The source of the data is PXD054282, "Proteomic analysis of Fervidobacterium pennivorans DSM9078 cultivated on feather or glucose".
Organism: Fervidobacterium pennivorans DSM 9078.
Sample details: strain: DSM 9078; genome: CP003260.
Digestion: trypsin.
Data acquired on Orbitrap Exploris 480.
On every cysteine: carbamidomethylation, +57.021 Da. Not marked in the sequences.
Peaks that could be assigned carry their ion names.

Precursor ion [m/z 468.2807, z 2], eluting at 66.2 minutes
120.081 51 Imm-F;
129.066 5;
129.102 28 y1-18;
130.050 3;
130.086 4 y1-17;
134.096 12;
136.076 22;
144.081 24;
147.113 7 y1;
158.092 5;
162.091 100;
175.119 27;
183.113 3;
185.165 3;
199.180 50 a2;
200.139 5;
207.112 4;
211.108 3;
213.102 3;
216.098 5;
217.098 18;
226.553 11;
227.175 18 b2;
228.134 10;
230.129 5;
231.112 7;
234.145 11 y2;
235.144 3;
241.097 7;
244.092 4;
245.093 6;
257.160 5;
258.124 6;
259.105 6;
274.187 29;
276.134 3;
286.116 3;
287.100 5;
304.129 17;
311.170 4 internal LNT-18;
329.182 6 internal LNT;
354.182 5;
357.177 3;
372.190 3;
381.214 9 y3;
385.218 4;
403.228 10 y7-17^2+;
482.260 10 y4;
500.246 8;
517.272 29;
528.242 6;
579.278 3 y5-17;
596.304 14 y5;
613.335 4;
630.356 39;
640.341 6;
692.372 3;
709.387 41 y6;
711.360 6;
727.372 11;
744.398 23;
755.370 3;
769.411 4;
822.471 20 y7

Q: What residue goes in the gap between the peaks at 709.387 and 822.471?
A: A difference of 113.084 is observed; it matches leucine or isoleucine (L/I), residue mass 113.084.

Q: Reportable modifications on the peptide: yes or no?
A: Nope.

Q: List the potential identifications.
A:
1. ILLNTFSK (99%)

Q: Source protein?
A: Transcriptional regulator with HTH domain and aminotransferase domain (Ferpe_0343, H9UAE1), residues 239 to 246.

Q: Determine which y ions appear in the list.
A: y1, y2, y3, y4, y5, y6 and y7.